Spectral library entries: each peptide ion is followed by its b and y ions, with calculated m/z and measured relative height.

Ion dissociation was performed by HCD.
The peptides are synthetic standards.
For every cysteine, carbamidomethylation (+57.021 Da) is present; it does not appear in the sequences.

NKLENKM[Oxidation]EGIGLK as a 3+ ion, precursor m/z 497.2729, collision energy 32
616.366, 1.00 <y6>
487.324, 0.92 <y5>
317.218, 0.73 <y3>
147.113, 0.67 <y1>
763.402, 0.46 <y7>
688.384, 0.31 <y12(2+)>
485.272, 0.24 <b4>
503.273, 0.24 <y9(2+)>
430.302, 0.21 <y4>
624.337, 0.18 <y11(2+)>
260.197, 0.17 <y2>
587.300, 0.14 <b10(2+)>
615.811, 0.14 <b11(2+)>
727.410, 0.14 <b6>
364.208, 0.08 <b6(2+)>
382.205, 0.07 <y7(2+)>
567.795, 0.06 <y10(2+)>
446.252, 0.05 <y8(2+)>
530.758, 0.05 <b9(2+)>
672.353, 0.05 <b12(2+)>
1005.540, 0.05 <y9>
437.726, 0.04 <b7(2+)>

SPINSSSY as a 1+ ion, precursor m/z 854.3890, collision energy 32
412.219, 1.00 <b4>
185.092, 0.72 <b2>
298.176, 0.69 <b3>
499.251, 0.54 <b5>
269.113, 0.24 <y2>
586.283, 0.16 <b6>
182.081, 0.15 <y1>
356.145, 0.15 <y3>
767.357, 0.15 <y7>
557.220, 0.14 <y5>
673.315, 0.07 <b7>

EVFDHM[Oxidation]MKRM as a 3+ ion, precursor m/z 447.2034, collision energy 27
556.246, 1.00 <y8(2+)>
425.198, 0.49 <y6(2+)>
482.712, 0.47 <y7(2+)>
565.295, 0.07 <y4>
605.780, 0.07 <y9(2+)>
229.118, 0.05 <b2>
712.330, 0.05 <y5>
306.159, 0.04 <y2>
356.669, 0.04 <y5(2+)>
376.187, 0.04 <b3>
434.254, 0.04 <y3>
595.776, 0.04 <b9(2+)>
150.058, 0.02 <y1>
849.389, 0.01 <y6>

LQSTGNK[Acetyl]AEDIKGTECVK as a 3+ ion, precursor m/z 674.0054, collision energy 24
889.933, 1.00 <y16(2+)>
242.150, 0.20 <b2>
846.417, 0.13 <y15(2+)>
795.893, 0.10 <y14(2+)>
636.302, 0.05 <y5>
329.182, 0.02 <b3>
467.755, 0.02 <y8(2+)>
625.308, 0.02 <y11(2+)>
693.324, 0.02 <y6>
767.383, 0.02 <y13(2+)>
953.962, 0.02 <y17(2+)>